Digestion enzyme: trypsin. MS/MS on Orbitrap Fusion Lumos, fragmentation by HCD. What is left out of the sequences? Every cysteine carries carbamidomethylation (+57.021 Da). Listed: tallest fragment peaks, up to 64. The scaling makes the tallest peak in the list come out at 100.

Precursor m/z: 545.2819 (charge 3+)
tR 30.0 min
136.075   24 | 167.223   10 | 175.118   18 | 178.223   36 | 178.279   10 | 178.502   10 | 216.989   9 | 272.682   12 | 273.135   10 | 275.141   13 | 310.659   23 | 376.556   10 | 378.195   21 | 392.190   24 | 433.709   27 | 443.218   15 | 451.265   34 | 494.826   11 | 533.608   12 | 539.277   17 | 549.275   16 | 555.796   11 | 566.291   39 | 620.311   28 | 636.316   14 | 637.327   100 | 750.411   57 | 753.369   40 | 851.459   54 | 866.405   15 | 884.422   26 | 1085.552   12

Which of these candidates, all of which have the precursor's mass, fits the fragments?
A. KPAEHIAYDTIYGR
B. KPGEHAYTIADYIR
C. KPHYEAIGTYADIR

Answer: B
A count of matched b and y ions gives 3 for A, 14 for B and 4 for C.

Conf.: 99%
Peak labels:
| m/z | ion |
|---|---|
| 136.075 | imm. Y |
| 175.118 | y1 |
| 275.141 | b5++ |
| 310.659 | b6++ |
| 392.190 | b7++ |
| 433.709 | b8-H2O++ |
| 451.265 | y3 |
| 539.277 | p-H2O+++ |
| 549.275 | b5 |
| 566.291 | y4 |
| 620.311 | b6 |
| 637.327 | y5 |
| 750.411 | y6 |
| 753.369 | y13++ |
| 851.459 | y7 |
| 866.405 | b8-H2O |
| 884.422 | b8 |
| 1085.552 | y9 |